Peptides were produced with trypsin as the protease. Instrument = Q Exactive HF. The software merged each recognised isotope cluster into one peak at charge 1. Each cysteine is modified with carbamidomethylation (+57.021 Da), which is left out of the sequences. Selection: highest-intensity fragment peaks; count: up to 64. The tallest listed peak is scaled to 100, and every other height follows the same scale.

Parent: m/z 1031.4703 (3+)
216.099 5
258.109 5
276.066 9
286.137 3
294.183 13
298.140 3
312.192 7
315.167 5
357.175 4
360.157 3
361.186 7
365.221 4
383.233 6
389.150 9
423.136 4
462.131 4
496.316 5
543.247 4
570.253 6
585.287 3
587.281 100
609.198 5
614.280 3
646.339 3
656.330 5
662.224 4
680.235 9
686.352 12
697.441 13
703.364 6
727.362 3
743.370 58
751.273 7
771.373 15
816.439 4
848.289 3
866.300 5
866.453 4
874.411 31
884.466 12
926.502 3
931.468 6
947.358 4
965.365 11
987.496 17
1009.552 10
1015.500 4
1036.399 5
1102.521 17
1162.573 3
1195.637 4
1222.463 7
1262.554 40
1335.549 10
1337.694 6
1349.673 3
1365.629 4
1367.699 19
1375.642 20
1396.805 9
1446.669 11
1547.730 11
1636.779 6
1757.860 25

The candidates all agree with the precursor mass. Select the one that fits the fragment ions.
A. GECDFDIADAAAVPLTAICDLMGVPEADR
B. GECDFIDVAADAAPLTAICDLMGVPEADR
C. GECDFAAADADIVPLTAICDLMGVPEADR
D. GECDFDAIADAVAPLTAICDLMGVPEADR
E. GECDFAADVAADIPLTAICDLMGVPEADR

Pick E, GECDFAADVAADIPLTAICDLMGVPEADR. Count of matched b and y ions: 15 for A, 15 for B, 17 for C, 15 for D and 21 for E.

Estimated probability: 0.99
Peaks accounted for:
- 361.186: y3 +ADR
- 587.281: y5 +PE
- 686.352: y6 +V
- 743.370: y7 +G
- 874.411: y8 +M
- 987.496: y9 +L
- 1102.521: y10 +D
- 1262.554: y11 +C
- 1375.642: y12 +I
- 1446.669: y13 +A
- 1547.730: y14 +T
- 1757.860: y16 +PL
- 462.131: b4
- 609.198: b5 +F
- 680.235: b6 +A
- 751.273: b7 +A
- 866.300: b8 +D
- 965.365: b9 +V
- 1036.399: b10 +A
- 1222.463: b12 +AD
- 1335.549: b13 +I
- 570.253: y5-NH3
- 543.247: y10-NH3++
- 1162.573: y22-H2O++
- 662.224: b6-H2O
- 848.289: b8-H2O
- 947.358: b9-H2O
- 258.109: internal AAD
- 276.066: internal CD
- 294.183: internal PLT-H2O
- 298.140: internal PEA
- 312.192: internal PLT
- 357.175: internal AADV
- 360.157: internal DLM
- 389.150: internal ICD
- 423.136: internal CDF
- 496.316: internal PLTAI